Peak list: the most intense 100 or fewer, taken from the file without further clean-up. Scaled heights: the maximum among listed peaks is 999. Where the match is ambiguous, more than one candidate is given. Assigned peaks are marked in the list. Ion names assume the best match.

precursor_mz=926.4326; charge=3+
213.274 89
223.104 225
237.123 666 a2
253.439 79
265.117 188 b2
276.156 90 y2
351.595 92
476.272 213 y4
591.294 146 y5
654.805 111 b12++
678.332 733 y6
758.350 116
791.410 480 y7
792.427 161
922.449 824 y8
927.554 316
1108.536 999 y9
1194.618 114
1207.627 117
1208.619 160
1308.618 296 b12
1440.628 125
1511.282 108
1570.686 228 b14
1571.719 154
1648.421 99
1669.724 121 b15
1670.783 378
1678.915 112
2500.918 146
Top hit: TYSTVGLREDADMMVWMISDSIEK
Confidence: 0.90
Mods: none
Mass error: +0.1 ppm
Bonds covered: 10 of 23
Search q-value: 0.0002
Source protein: Putative chlorite dismutase (NVIE_029620, A0A060HQ41)
Stretches of unproven order: T1-Y2, S3-D12, S21-I22, E23-K24

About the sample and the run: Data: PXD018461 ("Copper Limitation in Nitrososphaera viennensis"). organism=Nitrososphaera viennensis EN76. Experimental condition: strain: EN76; material: cells; treatment: copper limitation (TETA chelator); time: 13 days; extract: TRIzol protein extract. Enzyme used for proteolysis: trypsin. MS used: Q Exactive Plus. Note that fragments of known charge are reported as if singly charged.